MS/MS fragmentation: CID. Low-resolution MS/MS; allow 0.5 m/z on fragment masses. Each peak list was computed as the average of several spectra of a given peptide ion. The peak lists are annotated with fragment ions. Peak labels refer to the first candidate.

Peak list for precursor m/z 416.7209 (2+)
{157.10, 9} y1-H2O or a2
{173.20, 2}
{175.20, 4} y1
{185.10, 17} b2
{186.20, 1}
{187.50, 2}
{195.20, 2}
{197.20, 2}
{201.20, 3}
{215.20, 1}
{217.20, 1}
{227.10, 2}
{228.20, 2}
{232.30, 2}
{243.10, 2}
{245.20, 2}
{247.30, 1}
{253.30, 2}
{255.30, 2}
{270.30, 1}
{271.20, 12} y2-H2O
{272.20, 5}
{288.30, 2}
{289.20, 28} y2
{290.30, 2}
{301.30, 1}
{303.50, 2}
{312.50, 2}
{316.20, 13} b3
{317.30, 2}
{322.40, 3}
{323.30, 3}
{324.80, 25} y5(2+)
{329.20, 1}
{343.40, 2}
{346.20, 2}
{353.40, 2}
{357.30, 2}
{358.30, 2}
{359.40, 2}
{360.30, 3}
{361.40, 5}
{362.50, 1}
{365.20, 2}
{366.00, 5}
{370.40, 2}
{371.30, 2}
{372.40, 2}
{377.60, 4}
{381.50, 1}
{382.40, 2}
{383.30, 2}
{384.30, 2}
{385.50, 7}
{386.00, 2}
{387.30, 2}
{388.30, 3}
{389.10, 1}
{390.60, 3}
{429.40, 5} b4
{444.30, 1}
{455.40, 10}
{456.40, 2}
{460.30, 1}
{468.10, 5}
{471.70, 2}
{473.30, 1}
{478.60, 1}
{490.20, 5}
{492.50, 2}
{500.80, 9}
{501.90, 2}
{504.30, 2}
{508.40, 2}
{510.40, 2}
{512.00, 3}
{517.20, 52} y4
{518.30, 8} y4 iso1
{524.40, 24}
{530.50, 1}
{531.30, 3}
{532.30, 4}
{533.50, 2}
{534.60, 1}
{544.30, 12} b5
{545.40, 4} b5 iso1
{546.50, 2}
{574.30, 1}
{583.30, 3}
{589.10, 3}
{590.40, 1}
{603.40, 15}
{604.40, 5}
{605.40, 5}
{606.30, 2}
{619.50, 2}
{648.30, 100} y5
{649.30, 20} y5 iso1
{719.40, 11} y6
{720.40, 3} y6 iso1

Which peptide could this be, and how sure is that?
LAMLDNR
Confidence: very high
Competing matches: -

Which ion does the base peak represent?
m/z 648.30: y5, the last 5 residues (MLDNR), charge 1+.

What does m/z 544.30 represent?
Peak m/z 544.30 -> b5: the first 5 residues (LAMLD), charge 1+.

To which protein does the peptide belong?
Adenylate cyclase (cyaA, P00936), residues 365 to 371.

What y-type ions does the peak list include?
y1, y2, y4, y5 and y6.